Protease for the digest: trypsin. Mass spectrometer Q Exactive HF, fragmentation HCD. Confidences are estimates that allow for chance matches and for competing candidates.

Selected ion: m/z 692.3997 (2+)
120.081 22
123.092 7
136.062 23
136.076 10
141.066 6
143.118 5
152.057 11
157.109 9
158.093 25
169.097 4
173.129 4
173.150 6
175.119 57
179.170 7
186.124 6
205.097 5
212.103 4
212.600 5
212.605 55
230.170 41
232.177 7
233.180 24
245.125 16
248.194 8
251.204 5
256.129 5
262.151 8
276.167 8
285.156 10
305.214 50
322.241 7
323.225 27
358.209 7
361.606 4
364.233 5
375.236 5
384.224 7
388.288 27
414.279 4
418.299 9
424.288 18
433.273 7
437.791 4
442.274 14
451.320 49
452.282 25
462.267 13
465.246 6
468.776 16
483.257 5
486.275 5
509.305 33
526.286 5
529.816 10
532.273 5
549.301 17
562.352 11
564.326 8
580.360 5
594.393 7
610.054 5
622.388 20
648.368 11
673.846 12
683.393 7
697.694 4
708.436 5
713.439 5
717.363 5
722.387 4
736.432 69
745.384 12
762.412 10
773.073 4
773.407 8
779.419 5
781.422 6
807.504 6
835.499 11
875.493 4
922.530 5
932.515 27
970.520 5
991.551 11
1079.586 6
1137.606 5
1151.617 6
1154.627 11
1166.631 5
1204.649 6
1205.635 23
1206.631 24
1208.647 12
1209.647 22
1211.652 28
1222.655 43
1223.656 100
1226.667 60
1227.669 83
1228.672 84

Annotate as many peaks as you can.
175.119 = y1, 262.151 = y2, 375.236 = y3, 462.267 = y4, 549.301 = y5, 648.368 = y6, 762.412 = y7, 875.493 = y8, 932.515 = y9, 452.282 = b1, 509.305 = b2, 622.388 = b3, 736.432 = b4, 835.499 = b5, 922.530 = b6, 157.109 = y1-H2O, 158.093 = y1-NH3, 245.125 = y2-NH3, 358.209 = y3-NH3, 532.273 = y5-NH3, 745.384 = y7-NH3, 991.551 = b7-H2O, 424.288 = a1, 594.393 = a3, 708.436 = a4, 807.504 = a5, 683.393 = precursor-H2O²⁺, 285.156 = internal-GLN, 384.224 = internal-GLNV, 120.081 = imm(F), 305.214 = cleaved tag

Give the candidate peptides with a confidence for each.
[+304.2071]-FGLNVSSISR, probability 99%

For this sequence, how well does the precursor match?
The error is +0.4 ppm, given a calculated m/z of 692.3994.

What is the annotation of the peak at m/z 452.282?
For m/z 452.282, the assignment is b1: the first residue (F), charge 1+.

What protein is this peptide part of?
SAP domain-containing ribonucleoprotein (Sarnp, Q9D1J3), residues 157 to 166.

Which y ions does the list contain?
y1, y2, y3, y4, y5, y6, y7, y8 and y9.